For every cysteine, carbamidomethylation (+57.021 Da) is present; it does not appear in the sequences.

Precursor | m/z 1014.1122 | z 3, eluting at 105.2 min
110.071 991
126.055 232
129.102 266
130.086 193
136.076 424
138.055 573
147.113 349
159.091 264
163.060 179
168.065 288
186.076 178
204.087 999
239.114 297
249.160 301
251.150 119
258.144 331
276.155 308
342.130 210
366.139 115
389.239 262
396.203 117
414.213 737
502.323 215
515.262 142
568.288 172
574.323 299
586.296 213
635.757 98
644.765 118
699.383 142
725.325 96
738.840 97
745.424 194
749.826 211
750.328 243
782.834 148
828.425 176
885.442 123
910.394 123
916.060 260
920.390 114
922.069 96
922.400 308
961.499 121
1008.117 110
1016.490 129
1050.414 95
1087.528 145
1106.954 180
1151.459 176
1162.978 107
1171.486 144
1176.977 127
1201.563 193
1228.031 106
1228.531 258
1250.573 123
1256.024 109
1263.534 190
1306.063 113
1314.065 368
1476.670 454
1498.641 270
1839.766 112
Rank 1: YLHTALEGMANPEDPECESEGWLLEK, carrying a sodium ion in place of a proton (+21.982 Da) at an undetermined site, 90%
Protein's organism: Bos taurus
Matched peaks: 147.113 -> y1; 276.155 -> y2; 389.239 -> y3; 502.323 -> y4; 745.424 -> y6; 961.499 -> y8; 1250.573 -> y10; 1476.670 -> y12; 738.840 -> y12++; 1839.766 -> y15; 920.390 -> y15++; 1106.954 -> y19++; 1171.486 -> y20++; 1228.031 -> y21++; 1263.534 -> y22++; 1314.065 -> y23++; 922.069 -> y24+++; 414.213 -> b3; 515.262 -> b4; 586.296 -> b5; 699.383 -> b6; 828.425 -> b7; 885.442 -> b8; 1016.490 -> b9; 1087.528 -> b10; 1201.563 -> b11; 725.325 -> b13++; 782.834 -> b14++; 1176.977 -> b21++; 129.102 -> y1-H2O; 130.086 -> y1-NH3; 258.144 -> y2-H2O; 1162.978 -> y20-NH3++; 396.203 -> b3-H2O; 568.288 -> b5-H2O; 249.160 -> a2; 1008.117 -> precursor-H2O+++; 239.114 -> internal HT; 251.150 -> internal LH; 342.130 -> internal DPE; 110.071 -> Imm-H; 136.076 -> Imm-Y; 159.091 -> Imm-W; 922.400 -> y24+++ isotope; 1228.531 -> y21++ isotope

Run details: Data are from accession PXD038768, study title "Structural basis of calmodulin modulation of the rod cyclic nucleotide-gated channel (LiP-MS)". The origin of the sample is Bos taurus. Sample conditions: material: rod outer segment membranes. The enzyme used for digestion was trypsin. The measurements used Orbitrap Exploris 480 as the mass spectrometer and HCD for fragmentation.